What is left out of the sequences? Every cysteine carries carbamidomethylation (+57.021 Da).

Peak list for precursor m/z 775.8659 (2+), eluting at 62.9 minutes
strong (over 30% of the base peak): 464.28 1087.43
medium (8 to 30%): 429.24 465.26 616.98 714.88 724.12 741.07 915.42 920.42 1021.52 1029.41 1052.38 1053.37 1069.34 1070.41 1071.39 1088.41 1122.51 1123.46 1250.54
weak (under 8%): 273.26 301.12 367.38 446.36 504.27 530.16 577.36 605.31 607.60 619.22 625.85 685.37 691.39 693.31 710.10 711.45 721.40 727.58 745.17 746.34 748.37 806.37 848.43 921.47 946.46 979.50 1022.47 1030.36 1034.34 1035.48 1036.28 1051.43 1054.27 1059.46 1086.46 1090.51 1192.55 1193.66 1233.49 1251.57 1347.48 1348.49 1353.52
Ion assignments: 301.12 (b2+), 429.24 (b3+), 464.28 (y4+), 465.26 (y4+ 13C), 530.16 (b4+), 577.36 (y5+), 616.98 (y11-H2O++), 625.85 (y11++), 691.39 (y6+), 745.17 (b6+), 746.34 (b6+ 13C), 806.37 (y7+), 920.42 (y8+), 921.47 (y8+ 13C), 946.46 (a8+), 1021.52 (y9+), 1022.47 (y9+ 13C), 1059.46 (a9+), 1069.34 (b9-H2O+), 1070.41 (b9-NH3+), 1071.39 (b9-NH3+ 13C), 1087.43 (b9+), 1088.41 (b9+ 13C), 1122.51 (y10+), 1123.46 (y10+ 13C), 1233.49 (y11-NH3+), 1250.54 (y11+), 1251.57 (y11+ 13C), 1347.48 (b11+), 1348.49 (b11+ 13C)
Top candidate: NWQTTNDNIPYGK
ID confidence: 99%
Mass error: +0.7 ppm; Explained intensity: 67%; Observed mass: 1549.717 Da; Residues whose order the peaks leave open: N1-W2, P10-Y11, G12-K13

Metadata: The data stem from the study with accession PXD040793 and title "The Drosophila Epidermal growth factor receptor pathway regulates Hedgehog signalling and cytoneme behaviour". The sample is from Drosophila melanogaster. Larvae expressing UAS-Ihog-RFP or UAS-RFP (act-Gal4, Gal80ts, 18 h); RFP-Trap agarose immunoprecipitation; single SDS-PAGE gel slice, in-gel trypsin digestion; nanoLC C18 150 min gradient; LTQ-Orbitrap Velos DDA top20 CID. Experimental condition: material: whole larvae; genotype: act-Gal4, Gal80ts > UAS-Ihog-RFP; treatment: RFP-Trap pull-down of Ihog-RFP; time: 18 h transgene expression; extract: RFP-Trap immunoprecipitate. Cleaved with trypsin. MS2 spectra: CID, acquired on LTQ Orbitrap Velos. Expect fragment mass errors of up to 0.5 m/z.